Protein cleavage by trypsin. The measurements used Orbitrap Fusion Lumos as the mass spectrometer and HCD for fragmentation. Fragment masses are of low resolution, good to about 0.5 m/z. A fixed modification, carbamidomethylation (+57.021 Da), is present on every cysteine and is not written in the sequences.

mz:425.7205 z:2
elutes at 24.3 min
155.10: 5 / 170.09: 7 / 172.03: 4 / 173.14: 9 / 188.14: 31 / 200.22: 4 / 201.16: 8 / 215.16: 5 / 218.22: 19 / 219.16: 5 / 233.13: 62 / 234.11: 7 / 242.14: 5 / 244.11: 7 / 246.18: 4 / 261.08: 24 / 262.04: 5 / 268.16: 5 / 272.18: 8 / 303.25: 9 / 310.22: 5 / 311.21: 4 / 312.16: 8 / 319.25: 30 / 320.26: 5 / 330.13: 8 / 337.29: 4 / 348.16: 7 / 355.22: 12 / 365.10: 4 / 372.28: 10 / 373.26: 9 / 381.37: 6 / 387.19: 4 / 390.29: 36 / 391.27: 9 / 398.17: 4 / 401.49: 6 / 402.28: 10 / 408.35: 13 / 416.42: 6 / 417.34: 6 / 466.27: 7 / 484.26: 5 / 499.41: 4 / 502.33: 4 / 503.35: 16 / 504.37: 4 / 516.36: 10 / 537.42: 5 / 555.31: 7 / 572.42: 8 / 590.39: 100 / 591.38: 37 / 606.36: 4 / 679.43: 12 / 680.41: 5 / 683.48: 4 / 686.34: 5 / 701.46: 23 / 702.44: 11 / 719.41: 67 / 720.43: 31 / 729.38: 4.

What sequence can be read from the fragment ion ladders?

The precursor, m/z 425.7205 with charge state 2+, has neutral mass 849.426 Da.

y series, reading in from the C-terminus, initial value water plus a proton (19.018):
y2 218.22: +199.20 = a gap consistent with A + K/Q
y3 319.25: +101.03 = T
y4 390.29: +71.04 = A
y5 503.35: +113.06 = L/I
y6 590.39: +87.04 = S
y7 719.41: +129.02 = E
Between the last y ion and the whole peptide (MH+): 131.02 = M

Reading the b ions from the N-terminus, with a proton (1.007) as the start:
b2 261.08: +260.07 = a gap consistent with E + M, or F + L/I, or L/I + M(+15.99), or P + Y
b3 348.16: +87.08 = S

These singly charged ions give only part of the sequence: MESLAT[gap 199.20]. Any L could be I.

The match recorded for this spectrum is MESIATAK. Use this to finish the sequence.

The gap of 199.20 is AK, calculated 199.132.
Calculated mass 849.427 Da; observed 849.426 Da.

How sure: very high, 99%
Peak labels: 200.22 [y2-H2O] | 201.16 [y2-NH3] | 218.22 [y2] | 233.13 [a2] | 261.08 [b2] | 319.25 [y3] | 330.13 [b3-H2O] | 348.16 [b3] | 372.28 [y4-H2O] | 390.29 [y4] | 391.27 [y4 M+1] | 503.35 [y5] | 572.42 [y6-H2O] | 590.39 [y6] | 591.38 [y6 M+1] | 686.34 [b7-H2O] | 701.46 [y7-H2O] | 719.41 [y7] | 720.43 [y7 M+1]